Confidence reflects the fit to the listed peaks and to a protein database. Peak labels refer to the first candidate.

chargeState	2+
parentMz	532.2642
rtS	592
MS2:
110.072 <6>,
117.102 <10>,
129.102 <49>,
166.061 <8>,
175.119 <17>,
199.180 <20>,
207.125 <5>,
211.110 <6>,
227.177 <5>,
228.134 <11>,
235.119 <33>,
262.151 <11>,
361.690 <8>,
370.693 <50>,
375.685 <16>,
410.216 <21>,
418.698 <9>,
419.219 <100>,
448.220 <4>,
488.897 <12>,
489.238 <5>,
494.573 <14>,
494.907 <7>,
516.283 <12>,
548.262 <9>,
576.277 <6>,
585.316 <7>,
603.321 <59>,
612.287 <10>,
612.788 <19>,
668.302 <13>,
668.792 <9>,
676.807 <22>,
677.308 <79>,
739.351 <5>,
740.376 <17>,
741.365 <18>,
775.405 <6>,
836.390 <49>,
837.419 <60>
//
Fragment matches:
mz,ion
175.12,y1
262.15,y2
448.22,y4
576.28,y5
836.39,y7
418.70,y7++
228.13,b2
211.11,b2-NH3
Peptide call: VQPYQADSR [probable]
PTMs: none
Calculated monoisotopic mass: 1062.5094 Da
Mass error: +4.2 ppm
Matched intensity: 14%
Protein: Peptidase M16 domain protein (Amuc_0576, B2UPD6)
Location: 465-473
Order not shown by the fragments: V1-Q2, P3-Y4, A6-D7

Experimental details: Sample origin: Akkermansia muciniphila ATCC BAA-835. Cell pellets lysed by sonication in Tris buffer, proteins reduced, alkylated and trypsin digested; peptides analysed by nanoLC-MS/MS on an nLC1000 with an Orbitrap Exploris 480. The sample: strain: MucT (ATCC BAA-835); material: cells; medium: basal medium; treatment: vehicle control; time: 21 h. Proteins were digested with trypsin. The instrument in this experiment was Orbitrap Exploris 480; ions were fragmented by HCD.